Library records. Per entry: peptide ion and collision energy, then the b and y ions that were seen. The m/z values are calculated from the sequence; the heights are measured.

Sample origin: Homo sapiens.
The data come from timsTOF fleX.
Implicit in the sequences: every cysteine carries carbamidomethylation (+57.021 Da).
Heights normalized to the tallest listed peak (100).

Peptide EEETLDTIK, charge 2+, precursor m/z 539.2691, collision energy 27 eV
moz: 819.446 | y: 100 | assignment: y7
moz: 717.294 | y: 62 | assignment: b6
moz: 690.403 | y: 55 | assignment: y6
moz: 602.267 | y: 51 | assignment: b5
moz: 589.356 | y: 36 | assignment: y5
moz: 476.271 | y: 76 | assignment: y4
moz: 388.135 | y: 42 | assignment: b3

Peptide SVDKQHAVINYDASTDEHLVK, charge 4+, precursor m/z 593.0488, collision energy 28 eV
moz: 999.511 | y: 77 | assignment: y9
moz: 978.537 | y: 67 | assignment: b9
moz: 928.473 | y: 100 | assignment: y8
moz: 865.453 | y: 50 | assignment: b8
moz: 841.441 | y: 39 | assignment: y7
moz: 752.868 | y: 95 | assignment: y13 2+
moz: 740.394 | y: 79 | assignment: y6
moz: 721.357 | y: 50 | assignment: b13 2+
moz: 685.839 | y: 86 | assignment: b12 2+
moz: 625.367 | y: 82 | assignment: y5

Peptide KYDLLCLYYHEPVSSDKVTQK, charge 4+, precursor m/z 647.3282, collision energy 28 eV
moz: 1232.602 | y: 59 | assignment: b9
moz: 1148.070 | y: 70 | assignment: y19 2+
moz: 1090.556 | y: 56 | assignment: y18 2+
moz: 1088.595 | y: 65 | assignment: y10
moz: 1069.539 | y: 22 | assignment: b8
moz: 992.461 | y: 78 | assignment: b16 2+
moz: 906.475 | y: 34 | assignment: b7
moz: 897.457 | y: 32 | assignment: y15 2+
moz: 892.473 | y: 45 | assignment: y8
moz: 847.916 | y: 59 | assignment: b13 2+
moz: 840.915 | y: 42 | assignment: y14 2+
moz: 805.441 | y: 21 | assignment: y7
moz: 793.391 | y: 54 | assignment: b6
moz: 749.855 | y: 39 | assignment: b11 2+
moz: 685.334 | y: 100 | assignment: b10 2+
moz: 677.852 | y: 61 | assignment: y12 2+
moz: 633.361 | y: 63 | assignment: b5
moz: 544.801 | y: 66 | assignment: y10 2+
moz: 520.277 | y: 58 | assignment: b4
moz: 475.287 | y: 27 | assignment: y4
moz: 397.199 | y: 71 | assignment: b6 2+
moz: 376.219 | y: 55 | assignment: y3

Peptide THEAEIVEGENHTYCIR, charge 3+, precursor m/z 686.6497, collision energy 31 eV
moz: 1278.553 | y: 38 | assignment: y10
moz: 910.418 | y: 41 | assignment: y15 2+
moz: 745.856 | y: 88 | assignment: y12 2+
moz: 681.320 | y: 100 | assignment: b6
moz: 639.780 | y: 58 | assignment: y10 2+
moz: 448.234 | y: 76 | assignment: y3
moz: 368.156 | y: 17 | assignment: b3

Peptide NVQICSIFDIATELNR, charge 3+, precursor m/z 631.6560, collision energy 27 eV
moz: 1190.587 | y: 50 | assignment: b10
moz: 1078.553 | y: 34 | assignment: y9
moz: 1077.503 | y: 40 | assignment: b9
moz: 962.476 | y: 59 | assignment: b8
moz: 931.484 | y: 7 | assignment: y8
moz: 840.425 | y: 48 | assignment: y14 2+
moz: 816.457 | y: 48 | assignment: y7
moz: 815.408 | y: 43 | assignment: b7
moz: 703.373 | y: 34 | assignment: y6
moz: 702.324 | y: 22 | assignment: b6
moz: 632.336 | y: 45 | assignment: y5
moz: 539.780 | y: 52 | assignment: y9 2+
moz: 531.289 | y: 41 | assignment: y4
moz: 455.261 | y: 23 | assignment: b4
moz: 408.732 | y: 100 | assignment: y7 2+
moz: 352.190 | y: 58 | assignment: y6 2+
moz: 289.162 | y: 67 | assignment: y2